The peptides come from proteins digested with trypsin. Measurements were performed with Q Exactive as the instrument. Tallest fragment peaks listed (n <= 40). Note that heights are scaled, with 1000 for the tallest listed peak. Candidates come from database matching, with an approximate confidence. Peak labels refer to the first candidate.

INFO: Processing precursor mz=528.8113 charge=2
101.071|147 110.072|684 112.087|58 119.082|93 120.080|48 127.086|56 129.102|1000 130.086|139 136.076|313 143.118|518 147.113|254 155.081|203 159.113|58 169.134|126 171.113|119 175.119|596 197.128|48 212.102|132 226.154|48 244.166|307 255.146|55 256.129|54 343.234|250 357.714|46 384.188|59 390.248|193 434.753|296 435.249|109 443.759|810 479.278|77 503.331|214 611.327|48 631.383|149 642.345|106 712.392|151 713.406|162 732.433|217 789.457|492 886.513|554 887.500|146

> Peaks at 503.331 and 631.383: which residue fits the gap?
Gap of 128.052 observed, consistent with residue mass 128.059 for glutamine (Q).

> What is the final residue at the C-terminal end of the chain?
Arginine (R)

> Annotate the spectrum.
y(1) (175.119), y(3) (390.248), y(4) (503.331), y(5) (631.383), y(6) (732.433), y(7) (789.457), y(8) (886.513), y(8)++ (443.759), b(2) (171.113), y(6)-H2O++ (357.714), y(8)-H2O++ (434.753), y(8)-NH3++ (435.249), a(2) (143.118), PG-CO internal (127.086), PG internal (155.081), VP-CO internal (169.134), VP internal (197.128), PGT internal (256.129), PGTQ internal (384.188), imm(Q) (101.071), imm(R-NH3) (112.087)

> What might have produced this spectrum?
AVPGTQISKR
Probability correct: 0.99
Lower-ranked matches: none in contention

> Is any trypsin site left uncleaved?
1: after K9.

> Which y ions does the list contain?
y1, y3, y4, y5, y6, y7 and y8.

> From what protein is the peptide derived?
40S ribosomal protein S3 (crp-10, Q7RV52), residues 2 to 11.